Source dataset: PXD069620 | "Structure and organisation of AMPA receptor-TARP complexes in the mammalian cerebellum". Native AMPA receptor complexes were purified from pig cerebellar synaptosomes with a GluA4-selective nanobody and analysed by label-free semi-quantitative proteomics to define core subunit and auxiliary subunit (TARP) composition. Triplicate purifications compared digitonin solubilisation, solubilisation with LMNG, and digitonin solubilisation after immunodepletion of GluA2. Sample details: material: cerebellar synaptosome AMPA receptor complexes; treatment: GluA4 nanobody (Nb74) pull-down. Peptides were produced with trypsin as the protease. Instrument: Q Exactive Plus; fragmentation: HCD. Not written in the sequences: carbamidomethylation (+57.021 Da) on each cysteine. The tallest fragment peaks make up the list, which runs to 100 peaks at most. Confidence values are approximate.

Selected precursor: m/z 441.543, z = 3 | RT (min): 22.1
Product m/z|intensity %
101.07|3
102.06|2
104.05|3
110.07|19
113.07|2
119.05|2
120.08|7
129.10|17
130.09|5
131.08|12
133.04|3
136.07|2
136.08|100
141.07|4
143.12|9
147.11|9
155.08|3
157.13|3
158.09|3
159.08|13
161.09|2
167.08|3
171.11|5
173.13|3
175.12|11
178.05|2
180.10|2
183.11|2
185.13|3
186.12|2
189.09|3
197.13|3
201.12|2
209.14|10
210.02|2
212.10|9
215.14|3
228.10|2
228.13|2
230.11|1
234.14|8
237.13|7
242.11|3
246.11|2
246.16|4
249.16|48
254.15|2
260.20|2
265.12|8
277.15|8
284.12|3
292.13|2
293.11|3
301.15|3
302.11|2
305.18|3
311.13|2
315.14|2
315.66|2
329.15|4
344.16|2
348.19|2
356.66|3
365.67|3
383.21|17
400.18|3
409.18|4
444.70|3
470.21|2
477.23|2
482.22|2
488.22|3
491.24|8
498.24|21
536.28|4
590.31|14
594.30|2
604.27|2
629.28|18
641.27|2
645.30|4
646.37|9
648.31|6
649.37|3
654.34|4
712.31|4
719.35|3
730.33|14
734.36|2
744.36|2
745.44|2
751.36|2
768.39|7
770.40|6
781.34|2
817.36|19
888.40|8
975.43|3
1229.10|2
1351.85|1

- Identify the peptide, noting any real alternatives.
  YLASASTMDHAR [very high]

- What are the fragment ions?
  175.12 y1
246.16 y2
383.21 y3
498.24 y4
629.28 y5
315.14 y5 2+
730.33 y6
365.67 y6 2+
817.36 y7
409.18 y7 2+
888.40 y8
444.70 y8 2+
975.43 y9
488.22 y9 2+
277.15 b2
348.19 b3
158.09 y1-NH3
356.66 y6-H2O 2+
400.18 y7-H2O 2+
249.16 a2
131.08 internal AS-CO
141.07 internal AS-H2O
157.13 internal LA-CO
159.08 internal AS
161.09 internal ST-CO
185.13 internal LA
189.09 internal ST
212.10 internal ASA-H2O
228.10 internal SAS-H2O
230.11 internal ASA
246.11 internal SAS
104.05 Imm-M
110.07 Imm-H
136.08 Imm-Y
Likely co-fragmented peptide: HVIDAISK, charge 2, m/z 441.76; its peaks: y1 147.11, y2 234.14, b2 237.13, b5 536.28, y6 646.37, b6 649.37, y7 745.44